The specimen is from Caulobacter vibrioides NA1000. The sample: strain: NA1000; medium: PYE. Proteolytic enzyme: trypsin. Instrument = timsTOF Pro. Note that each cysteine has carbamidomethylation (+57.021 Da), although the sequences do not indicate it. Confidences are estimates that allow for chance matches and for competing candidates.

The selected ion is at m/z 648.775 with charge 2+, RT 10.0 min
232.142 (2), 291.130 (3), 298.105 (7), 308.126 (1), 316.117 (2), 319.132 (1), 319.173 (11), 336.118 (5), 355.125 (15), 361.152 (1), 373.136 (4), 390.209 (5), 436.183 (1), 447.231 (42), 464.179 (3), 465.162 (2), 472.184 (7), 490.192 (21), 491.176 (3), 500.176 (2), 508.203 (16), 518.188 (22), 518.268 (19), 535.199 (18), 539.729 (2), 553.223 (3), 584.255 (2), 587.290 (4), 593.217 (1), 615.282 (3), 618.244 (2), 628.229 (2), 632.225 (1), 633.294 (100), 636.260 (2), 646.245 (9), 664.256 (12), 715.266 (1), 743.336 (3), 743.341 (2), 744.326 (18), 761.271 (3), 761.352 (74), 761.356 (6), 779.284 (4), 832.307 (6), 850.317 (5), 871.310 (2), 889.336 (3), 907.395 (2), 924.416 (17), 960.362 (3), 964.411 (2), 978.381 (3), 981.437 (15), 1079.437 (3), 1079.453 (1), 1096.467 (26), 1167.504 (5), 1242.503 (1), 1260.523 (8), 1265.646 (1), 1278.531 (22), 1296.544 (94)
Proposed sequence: EADGYQN[Deamidated]AGASGR
Estimated confidence: confident
Alternatives: none found
Formula: C51H77N17O23; Calculated monoisotopic mass: 1295.5378 Da; Share of listed intensity explained: 80%; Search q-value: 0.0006; Species: Caulobacter vibrioides
Assignments: {"232.142": "y2", "298.105": "b3-H2O", "316.117": "b3", "319.173": "y3", "336.118": "internal DGY", "355.125": "b4-H2O", "373.136": "b4", "390.209": "y4", "447.231": "y5", "464.179": "internal DGYQ", "518.188": "b5-H2O", "518.268": "y6", "539.729": "y11-H2O 2+", "584.255": "y12 2+", "615.282": "y7-H2O", "633.294": "y7", "636.260": "a6", "646.245": "b6-H2O", "664.256": "b6", "743.341": "y8-H2O", "744.326": "y8-NH3", "761.271": "b7-H2O", "761.352": "y8", "779.284": "b7", "832.307": "b8-H2O", "850.317": "b8", "889.336": "b9-H2O", "907.395": "y9-NH3", "924.416": "y9", "960.362": "b10-H2O", "964.411": "y10-NH3", "978.381": "b10", "981.437": "y10", "1079.437": "y11-NH3", "1096.467": "y11", "1167.504": "y12", "1296.544": "parent"}